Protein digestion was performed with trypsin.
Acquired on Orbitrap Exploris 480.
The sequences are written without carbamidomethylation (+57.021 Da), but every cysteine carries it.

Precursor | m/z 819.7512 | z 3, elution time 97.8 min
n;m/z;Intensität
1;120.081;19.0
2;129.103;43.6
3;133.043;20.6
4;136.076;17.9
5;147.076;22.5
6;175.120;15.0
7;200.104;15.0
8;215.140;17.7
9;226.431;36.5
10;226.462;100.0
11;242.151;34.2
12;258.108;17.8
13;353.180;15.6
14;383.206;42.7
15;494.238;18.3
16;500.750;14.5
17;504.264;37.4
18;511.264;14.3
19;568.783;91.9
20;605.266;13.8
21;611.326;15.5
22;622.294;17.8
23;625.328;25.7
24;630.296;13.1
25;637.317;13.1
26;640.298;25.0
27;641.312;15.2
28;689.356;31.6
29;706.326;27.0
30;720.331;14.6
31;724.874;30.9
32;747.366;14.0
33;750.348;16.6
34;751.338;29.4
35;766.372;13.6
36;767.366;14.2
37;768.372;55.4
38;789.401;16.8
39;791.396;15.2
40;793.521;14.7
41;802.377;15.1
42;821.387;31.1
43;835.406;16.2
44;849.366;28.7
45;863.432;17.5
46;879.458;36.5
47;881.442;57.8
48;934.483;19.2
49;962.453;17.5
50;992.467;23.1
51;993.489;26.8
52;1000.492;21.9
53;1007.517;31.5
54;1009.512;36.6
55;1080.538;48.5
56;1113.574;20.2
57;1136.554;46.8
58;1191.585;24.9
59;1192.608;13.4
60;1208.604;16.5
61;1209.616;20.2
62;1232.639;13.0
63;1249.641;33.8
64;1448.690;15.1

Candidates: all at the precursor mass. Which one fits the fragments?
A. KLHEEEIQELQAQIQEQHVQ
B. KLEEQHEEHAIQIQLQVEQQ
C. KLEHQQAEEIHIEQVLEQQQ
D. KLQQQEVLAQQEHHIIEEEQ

A.

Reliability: 99%
Marked peaks: 147.076 y1+, 200.104 internal QA, 242.151 internal IQ, 258.108 internal QE, 383.206 y3+, 494.238 y4-NH3+, 504.264 b8++, 511.264 y4+, 568.783 b9++, 622.294 y5-H2O+, 625.328 b10++, 640.298 y5+, 689.356 b11++, 724.874 b12++, 750.348 y6-H2O+, 751.338 y6-NH3+, 766.372 b6+, 768.372 y6+, 863.432 y7-H2O+, 879.458 b7+, 881.442 y7+, 992.467 y8-NH3+, 1007.517 b8+, 1009.512 y8+, 1080.538 y9+, 1136.554 b9+, 1191.585 y10-NH3+, 1208.604 y10+, 1209.616 y10+ isotope, 1232.639 b10-NH3+, 1249.641 b10+